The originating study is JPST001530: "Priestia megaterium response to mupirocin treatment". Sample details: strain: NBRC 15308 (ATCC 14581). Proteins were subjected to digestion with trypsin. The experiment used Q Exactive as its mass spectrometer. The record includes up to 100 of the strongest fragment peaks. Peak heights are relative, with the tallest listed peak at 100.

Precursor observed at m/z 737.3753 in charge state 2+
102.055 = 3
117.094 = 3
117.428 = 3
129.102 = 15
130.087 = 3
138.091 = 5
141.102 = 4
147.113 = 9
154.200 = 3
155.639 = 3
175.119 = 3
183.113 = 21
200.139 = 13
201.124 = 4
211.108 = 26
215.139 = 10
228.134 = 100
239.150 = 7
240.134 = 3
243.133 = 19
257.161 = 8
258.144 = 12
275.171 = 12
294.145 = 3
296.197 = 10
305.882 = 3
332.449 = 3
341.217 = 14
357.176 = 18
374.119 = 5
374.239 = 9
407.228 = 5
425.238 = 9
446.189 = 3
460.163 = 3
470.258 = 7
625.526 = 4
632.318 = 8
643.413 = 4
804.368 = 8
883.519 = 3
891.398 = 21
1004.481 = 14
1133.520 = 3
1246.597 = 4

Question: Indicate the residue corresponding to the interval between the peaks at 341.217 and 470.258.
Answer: The spacing of 129.041 matches glutamate (E), whose residue mass is 129.043.

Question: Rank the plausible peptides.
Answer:
1. INLELSGDEEVQK	very strong

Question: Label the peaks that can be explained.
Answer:
147.113 → y1
275.171 → y2
374.239 → y3
632.318 → y5
804.368 → y7
891.398 → y8
1004.481 → y9
1133.520 → y10
1246.597 → y11
228.134 → b2
341.217 → b3
470.258 → b4
129.102 → y1-H2O
130.087 → y1-NH3
257.161 → y2-H2O
258.144 → y2-NH3
211.108 → b2-NH3
200.139 → a2
183.113 → int LS-H2O
201.124 → int LS
215.139 → int LE-CO
243.133 → int LE
357.176 → int NLE
374.119 → int DEE
102.055 → immonium E

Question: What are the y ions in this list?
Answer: y1, y2, y3, y5, y7, y8, y9, y10 and y11.

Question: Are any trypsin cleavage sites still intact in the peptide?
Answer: Zero missed sites.